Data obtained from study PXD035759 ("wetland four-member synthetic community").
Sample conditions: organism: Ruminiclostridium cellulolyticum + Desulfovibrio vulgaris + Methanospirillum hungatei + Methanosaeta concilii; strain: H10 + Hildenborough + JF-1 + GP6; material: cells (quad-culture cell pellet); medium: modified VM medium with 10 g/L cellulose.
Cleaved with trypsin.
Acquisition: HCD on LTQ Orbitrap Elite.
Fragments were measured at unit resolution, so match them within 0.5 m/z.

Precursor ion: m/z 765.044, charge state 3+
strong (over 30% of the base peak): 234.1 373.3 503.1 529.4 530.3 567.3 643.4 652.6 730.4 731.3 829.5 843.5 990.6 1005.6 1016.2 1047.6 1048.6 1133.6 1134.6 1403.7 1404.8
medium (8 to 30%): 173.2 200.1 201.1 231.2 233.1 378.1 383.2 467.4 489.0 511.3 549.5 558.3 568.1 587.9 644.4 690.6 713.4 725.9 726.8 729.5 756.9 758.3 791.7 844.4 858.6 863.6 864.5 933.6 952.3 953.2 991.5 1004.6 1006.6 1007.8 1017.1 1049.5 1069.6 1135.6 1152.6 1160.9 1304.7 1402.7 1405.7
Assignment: YTHM[Oxidation]PSSLAEIGFLSNPGDLK (confidence 0.99)
Mods: oxidation on M4; Elemental formula: C102H157N25O33S; Intensity explained: 49%; Source protein: Cell wall hydrolase/autolysin (Ccel_1350, B8I1A6); Location: 454-474; Species: Ruminiclostridium cellulolyticum; Observed mass: 2292.110 Da; Order not fixed by the main ion series: Y1-L8, P17-K21
Peak assignments: {"y10": 1047.6, "y7": 730.4, "y5": 529.4, "y10 isotope": 1048.6, "y8": 843.5, "b10": 1133.6, "y7 isotope": 731.3, "y6": 643.4, "y9": 990.6, "b10^2": 567.3, "b10 isotope": 1134.6, "b9^2": 503.1, "b12^2": 652.6, "y5 isotope": 530.3, "b10-H2O^2": 558.3, "b8": 933.6, "y8 isotope": 844.4, "b9": 1004.6, "b13^2": 725.9, "y5-H2O": 511.3, "b8^2": 467.4, "y9 isotope": 991.5, "y7-NH3": 713.4, "y6 isotope": 644.4}